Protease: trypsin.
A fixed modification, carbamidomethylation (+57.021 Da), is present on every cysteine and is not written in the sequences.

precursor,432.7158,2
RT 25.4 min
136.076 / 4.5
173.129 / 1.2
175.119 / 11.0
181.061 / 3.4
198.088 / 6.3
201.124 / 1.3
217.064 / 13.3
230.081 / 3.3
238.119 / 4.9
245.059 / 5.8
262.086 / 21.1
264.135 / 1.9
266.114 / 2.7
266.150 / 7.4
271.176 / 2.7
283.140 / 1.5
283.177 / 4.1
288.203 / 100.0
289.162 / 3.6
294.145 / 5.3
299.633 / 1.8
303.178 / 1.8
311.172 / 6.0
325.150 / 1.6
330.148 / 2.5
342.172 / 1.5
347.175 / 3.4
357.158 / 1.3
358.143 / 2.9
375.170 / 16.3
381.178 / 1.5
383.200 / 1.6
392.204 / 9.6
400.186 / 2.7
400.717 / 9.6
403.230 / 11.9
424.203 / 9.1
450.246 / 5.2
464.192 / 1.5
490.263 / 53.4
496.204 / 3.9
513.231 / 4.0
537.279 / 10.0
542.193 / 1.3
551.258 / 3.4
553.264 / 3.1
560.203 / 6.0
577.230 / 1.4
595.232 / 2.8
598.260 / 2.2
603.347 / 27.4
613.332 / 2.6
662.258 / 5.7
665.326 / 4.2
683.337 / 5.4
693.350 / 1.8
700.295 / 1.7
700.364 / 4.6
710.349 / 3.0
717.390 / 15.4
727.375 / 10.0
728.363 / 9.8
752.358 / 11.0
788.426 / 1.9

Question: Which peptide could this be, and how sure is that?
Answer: M(ox)NLSDLR (prob. 85%) or M(ox)NISDIR (prob. 10%)
The I/L forms fit the peaks equally well.

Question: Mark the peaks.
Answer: 175.119: y1, 288.203: y2, 403.230: y3, 490.263: y4, 603.347: y5, 717.390: y6, 262.086: b2, 375.170: b3, 577.230: b5, 271.176: y2-NH3, 700.364: y6-NH3, 198.088: b2-CH4SO, 245.059: b2-NH3, 311.172: b3-CH4SO, 357.158: b3-H2O, 358.143: b3-NH3, 513.231: b5-CH4SO, 560.203: b5-NH3, 347.175: a3, 400.717: p-CH4SO(2+), 424.203: p-NH3(2+), 173.129: internal LS-CO, 201.124: internal LS

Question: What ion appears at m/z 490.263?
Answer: It is y4 at m/z 490.263: the last 4 residues (SDLR), charge 1+.

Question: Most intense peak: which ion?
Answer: The peak at m/z 288.203 belongs to y2, i.e. the last 2 residues (LR), charge 1+.

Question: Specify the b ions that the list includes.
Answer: b2, b3 and b5.